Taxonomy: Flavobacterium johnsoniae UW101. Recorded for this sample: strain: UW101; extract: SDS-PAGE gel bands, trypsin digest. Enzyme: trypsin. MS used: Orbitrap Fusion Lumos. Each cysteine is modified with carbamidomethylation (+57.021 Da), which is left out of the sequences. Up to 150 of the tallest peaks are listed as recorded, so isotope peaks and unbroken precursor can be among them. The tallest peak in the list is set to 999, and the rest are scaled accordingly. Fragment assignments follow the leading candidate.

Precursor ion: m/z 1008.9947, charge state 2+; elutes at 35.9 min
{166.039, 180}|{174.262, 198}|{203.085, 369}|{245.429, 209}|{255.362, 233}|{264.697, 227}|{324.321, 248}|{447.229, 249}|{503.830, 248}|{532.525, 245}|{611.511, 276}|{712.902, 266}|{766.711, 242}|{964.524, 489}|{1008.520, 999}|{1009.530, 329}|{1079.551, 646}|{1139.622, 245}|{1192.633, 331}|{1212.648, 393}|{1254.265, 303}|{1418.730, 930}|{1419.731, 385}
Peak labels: 964.524: y8, 1079.551: y9 +D, 1192.633: y10 +I, 1418.730: y12 +PE, 203.085: b2 +AM, 1419.731: y12 iso1
Candidate peptides:
1) AMANPNPEIDYNLAVQTR | 90%
Modifications: none | Elemental formula: C86H137N25O29S | Precursor mass error: +0.7 ppm | Backbone bonds with an ion: 5 of 17 | Observed mass: 2015.975 Da | Residues the ladder does not order: A1-M2, A3-N6, P7-E8, Y11-R18